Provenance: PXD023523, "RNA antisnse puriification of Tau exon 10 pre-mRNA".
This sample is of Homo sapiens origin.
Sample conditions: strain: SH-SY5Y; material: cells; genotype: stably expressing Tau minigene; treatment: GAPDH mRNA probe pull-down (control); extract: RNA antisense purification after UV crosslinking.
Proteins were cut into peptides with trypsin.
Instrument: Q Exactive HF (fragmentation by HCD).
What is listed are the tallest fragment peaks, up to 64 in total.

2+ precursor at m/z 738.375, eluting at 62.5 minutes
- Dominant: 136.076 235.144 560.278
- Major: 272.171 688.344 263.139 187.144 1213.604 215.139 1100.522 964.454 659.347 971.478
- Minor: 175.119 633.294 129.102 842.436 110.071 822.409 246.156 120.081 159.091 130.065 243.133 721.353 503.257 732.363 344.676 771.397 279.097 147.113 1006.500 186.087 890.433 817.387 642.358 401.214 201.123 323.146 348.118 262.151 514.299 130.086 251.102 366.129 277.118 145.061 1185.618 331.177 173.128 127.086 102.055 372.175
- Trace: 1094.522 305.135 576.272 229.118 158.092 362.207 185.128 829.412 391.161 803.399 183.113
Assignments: [(175.119, "y1"), (272.171, "y2"), (401.214, "y3"), (514.299, "y4"), (642.358, "y5"), (771.397, "y6"), (842.436, "y7"), (971.478, "y8"), (1100.522, "y9"), (1213.604, "y10"), (263.139, "b2"), (158.092, "y1-NH3"), (235.144, "a2"), (215.139, "internal LE-CO"), (243.133, "internal LE"), (372.175, "internal LEE"), (102.055, "Imm-E"), (136.076, "Imm-Y")]
Candidates, best first: {"YVLEEAEQLEPR": "99%"}
Chemical formula: C65H102N16O23; Monoisotopic mass: 1474.7304 Da; Share of listed intensity explained: 46%; Bonds covered: 10 of 11; Protein match: Pre-mRNA-splicing factor 38A (PRPF38A, Q8NAV1)